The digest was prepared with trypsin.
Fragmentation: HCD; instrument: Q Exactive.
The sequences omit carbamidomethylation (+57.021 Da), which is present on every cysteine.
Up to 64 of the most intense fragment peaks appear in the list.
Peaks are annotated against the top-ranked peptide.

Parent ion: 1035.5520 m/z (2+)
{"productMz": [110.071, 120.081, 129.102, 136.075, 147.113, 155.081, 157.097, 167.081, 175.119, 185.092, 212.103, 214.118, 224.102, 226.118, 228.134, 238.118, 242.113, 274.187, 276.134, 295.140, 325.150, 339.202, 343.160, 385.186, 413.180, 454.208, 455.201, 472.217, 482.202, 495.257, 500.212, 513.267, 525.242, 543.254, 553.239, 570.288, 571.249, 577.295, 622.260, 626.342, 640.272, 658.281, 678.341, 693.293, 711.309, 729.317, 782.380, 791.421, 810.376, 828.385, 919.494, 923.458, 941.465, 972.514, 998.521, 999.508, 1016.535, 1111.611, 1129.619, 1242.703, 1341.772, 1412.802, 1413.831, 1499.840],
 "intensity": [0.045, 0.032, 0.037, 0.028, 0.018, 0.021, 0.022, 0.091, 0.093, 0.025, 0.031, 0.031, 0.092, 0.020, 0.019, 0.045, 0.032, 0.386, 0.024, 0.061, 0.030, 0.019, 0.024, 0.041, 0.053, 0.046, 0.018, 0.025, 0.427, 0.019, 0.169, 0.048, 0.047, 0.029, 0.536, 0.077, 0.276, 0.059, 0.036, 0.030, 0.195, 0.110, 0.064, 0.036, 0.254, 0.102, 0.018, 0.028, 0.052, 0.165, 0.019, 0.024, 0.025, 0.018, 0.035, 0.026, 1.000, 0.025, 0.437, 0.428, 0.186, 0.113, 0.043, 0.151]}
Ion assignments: 175.119 y1 +R, 274.187 y2 +V, 577.295 y5 +STD, 678.341 y6 +T, 791.421 y7 +L, 1016.535 y9 +PQ, 1129.619 y10 +L, 1242.703 y11 +I, 1341.772 y12 +V, 1412.802 y13 +A, 1499.840 y14 +S, 413.180 b4, 500.212 b5 +S, 571.249 b6 +A, 658.281 b7 +S, 729.317 b8 +A, 828.385 b9 +V, 941.465 b10 +I, 998.521 y9-H2O, 999.508 y9-NH3, 1111.611 y10-H2O, 482.202 b5-H2O, 553.239 b6-H2O, 640.272 b7-H2O, 711.309 b8-H2O, 810.376 b9-H2O, 923.458 b10-H2O, 385.186 a4, 472.217 a5, 543.254 a6, 155.081 int GP, 157.097 int PS-CO, 167.081 int PS-H2O, 185.092 int PS, 224.102 int GPS-H2O, 226.118 int PQ, 242.113 int GPS, 339.202 int LPQ, 343.160 int PSAS, 513.267 int PSASAV, 120.081 immonium F
ID: [-17.0265]-QFGPSASAVILPQLTSTDVR - 99%
Modifications: cyclisation to pyroglutamate on the N-terminus; Theoretical neutral mass: 2069.0793 Da; Intensity explained: 88%; Bond coverage: 13 of 19; Observed mass: 2069.089 Da